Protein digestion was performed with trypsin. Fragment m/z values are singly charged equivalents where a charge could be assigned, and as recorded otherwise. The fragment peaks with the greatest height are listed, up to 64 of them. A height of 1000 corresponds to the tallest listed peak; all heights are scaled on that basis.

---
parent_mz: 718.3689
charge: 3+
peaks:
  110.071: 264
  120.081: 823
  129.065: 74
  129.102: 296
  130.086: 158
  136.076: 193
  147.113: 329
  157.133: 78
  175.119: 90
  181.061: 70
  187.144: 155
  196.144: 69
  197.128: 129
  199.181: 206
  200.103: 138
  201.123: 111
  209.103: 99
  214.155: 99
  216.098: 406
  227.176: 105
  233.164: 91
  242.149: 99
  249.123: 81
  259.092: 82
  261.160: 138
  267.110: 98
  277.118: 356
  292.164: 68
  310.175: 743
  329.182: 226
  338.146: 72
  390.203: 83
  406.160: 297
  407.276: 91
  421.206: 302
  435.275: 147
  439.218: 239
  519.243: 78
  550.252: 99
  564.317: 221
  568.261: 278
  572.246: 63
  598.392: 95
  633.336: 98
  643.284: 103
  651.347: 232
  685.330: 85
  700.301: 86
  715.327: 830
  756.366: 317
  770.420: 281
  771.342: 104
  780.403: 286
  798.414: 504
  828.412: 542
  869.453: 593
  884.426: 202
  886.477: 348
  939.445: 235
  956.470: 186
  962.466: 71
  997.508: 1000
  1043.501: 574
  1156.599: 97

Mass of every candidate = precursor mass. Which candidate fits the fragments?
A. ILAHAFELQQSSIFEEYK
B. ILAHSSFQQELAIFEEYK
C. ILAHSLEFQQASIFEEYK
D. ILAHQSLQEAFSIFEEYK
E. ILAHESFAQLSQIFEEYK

Candidate E: ILAHESFAQLSQIFEEYK. b and y ions with a match: 8 for A, 8 for B, 8 for C, 8 for D and 16 for E.

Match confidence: 99%
Fragment ions:
* 110.07 = H immonium
* 120.08 = F immonium
* 129.10 = y1-H2O
* 130.09 = y1-NH3
* 136.08 = Y immonium
* 147.11 = y1
* 199.18 = a2
* 200.10 = int(AQ)
* 201.12 = int(LS)
* 209.10 = int(AH)
* 214.16 = int(QL-CO)
* 216.10 = int(SQ)
* 227.18 = b2
* 233.16 = int(IF-CO)
* 242.15 = int(QL)
* 249.12 = int(FE-CO)
* 259.09 = int(EE)
* 261.16 = int(IF)
* 267.11 = int(HE)
* 277.12 = int(FE)
* 292.16 = y2-H2O
* 310.18 = y2
* 329.18 = int(QLS)
* 338.15 = int(AHE)
* 390.20 = int(IFE)
* 406.16 = int(FEE)
* 407.28 = a4
* 421.21 = y3-H2O
* 435.28 = b4
* 439.22 = y3
* 519.24 = int(IFEE)
* 550.25 = y4-H2O
* 564.32 = b5
* 568.26 = y4
* 633.34 = b6-H2O
* 651.35 = b6
* 715.33 = y5
* 770.42 = a7
* 780.40 = b7-H2O
* 798.41 = b7
* 828.41 = y6
* 869.45 = b8
* 939.45 = y7-NH3
* 956.47 = y7
* 997.51 = b9
* 1043.50 = y8
* 1156.60 = y9